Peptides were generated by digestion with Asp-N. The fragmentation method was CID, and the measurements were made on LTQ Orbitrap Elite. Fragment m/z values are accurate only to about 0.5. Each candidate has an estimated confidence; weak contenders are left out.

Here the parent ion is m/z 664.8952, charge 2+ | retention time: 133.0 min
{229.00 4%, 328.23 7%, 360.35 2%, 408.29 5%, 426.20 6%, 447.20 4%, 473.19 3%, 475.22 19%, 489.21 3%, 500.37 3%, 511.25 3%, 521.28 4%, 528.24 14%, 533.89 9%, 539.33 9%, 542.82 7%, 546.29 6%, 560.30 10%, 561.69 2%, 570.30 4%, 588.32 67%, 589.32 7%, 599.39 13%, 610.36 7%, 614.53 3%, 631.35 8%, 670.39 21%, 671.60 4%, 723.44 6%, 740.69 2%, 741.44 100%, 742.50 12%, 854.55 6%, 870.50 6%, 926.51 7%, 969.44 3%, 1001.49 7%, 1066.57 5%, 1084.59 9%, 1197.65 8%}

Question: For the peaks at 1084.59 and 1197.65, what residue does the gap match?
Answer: The gap amounts to 113.06; the matching residue is leucine or isoleucine (L/I) at residue mass 113.08.

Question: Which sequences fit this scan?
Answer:
* DIVFLAPGLSAII 99%

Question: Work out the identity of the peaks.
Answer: 741.44 [y8] | 588.32 [b5] | 670.39 [y7] | 475.22 [b4] | 742.50 [y8 13C] | 560.30 [a5] | 1084.59 [b11] | 631.35 [a6] | 1197.65 [b12] | 328.23 [b3] | 926.51 [b9] | 589.32 [b5 13C] | 1001.49 [y10] | 854.55 [y9] | 723.44 [y8-H2O] | 1066.57 [b11-H2O] | 229.00 [b2] | 570.30 [b5-H2O] | 447.20 [a4]